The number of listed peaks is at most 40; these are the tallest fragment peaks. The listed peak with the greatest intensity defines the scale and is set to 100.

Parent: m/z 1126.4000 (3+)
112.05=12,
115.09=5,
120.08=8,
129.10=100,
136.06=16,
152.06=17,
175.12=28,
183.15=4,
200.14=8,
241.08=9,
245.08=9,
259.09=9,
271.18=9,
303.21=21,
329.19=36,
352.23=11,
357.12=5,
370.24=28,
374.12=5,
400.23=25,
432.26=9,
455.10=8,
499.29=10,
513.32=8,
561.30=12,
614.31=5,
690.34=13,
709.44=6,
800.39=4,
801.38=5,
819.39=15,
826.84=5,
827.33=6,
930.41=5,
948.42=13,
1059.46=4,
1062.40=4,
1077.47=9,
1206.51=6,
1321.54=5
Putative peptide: AAKVEDADEEGDDS(+79.97)DFS(+79.97)DDEEEEEEEKR [almost certain, 99%]
Modified residues: phosphorylation on S14 and phosphorylation on S17
Formula: C127H191N33O71P2
Precursor error: -1.3 ppm
Backbone bonds with an ion: 15 of 27
Protein match: Chaperone dnaK (NCU00692, Q7SHW2)
Species: Neurospora crassa
Observed mass: 3376.178 Da
Order not fixed by the main ion series: A1-K3, A7-D8, E9-D18
Annotation:
112.05=12 <?>,
115.09=5 <a2>,
120.08=8 <imm(F)>,
129.10=100 <?>,
136.06=16 <?>,
152.06=17 <?>,
175.12=28 <y1>,
183.15=4 <?>,
200.14=8 <int(AK)>,
241.08=9 <int(EE-H2O)>,
245.08=9 <int(ED)>,
259.09=9 <int(EE)>,
271.18=9 <b3>,
303.21=21 <y2>,
329.19=36 <?>,
352.23=11 <b4-H2O>,
357.12=5 <?>,
370.24=28 <b4>,
374.12=5 <int(DEE)>,
400.23=25 <?>,
432.26=9 <y3>,
455.10=8 <?>,
499.29=10 <b5>,
513.32=8 <?>,
561.30=12 <y4>,
614.31=5 <b6>,
690.34=13 <y5>,
709.44=6 <?>,
800.39=4 <b8>,
801.38=5 <y6-H2O>,
819.39=15 <y6>,
826.84=5 <y13-H3PO4^2+>,
827.33=6 <y13-H3PO4^2+ M+1>,
930.41=5 <y7-H2O>,
948.42=13 <y7>,
1059.46=4 <y8-H2O>,
1062.40=4 <?>,
1077.47=9 <y8>,
1206.51=6 <y9>,
1321.54=5 <y10>

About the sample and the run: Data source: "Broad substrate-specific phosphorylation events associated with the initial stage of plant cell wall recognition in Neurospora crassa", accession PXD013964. The biological material was derived from Neurospora crassa. Enzyme used for proteolysis: trypsin. Acquired on Q Exactive.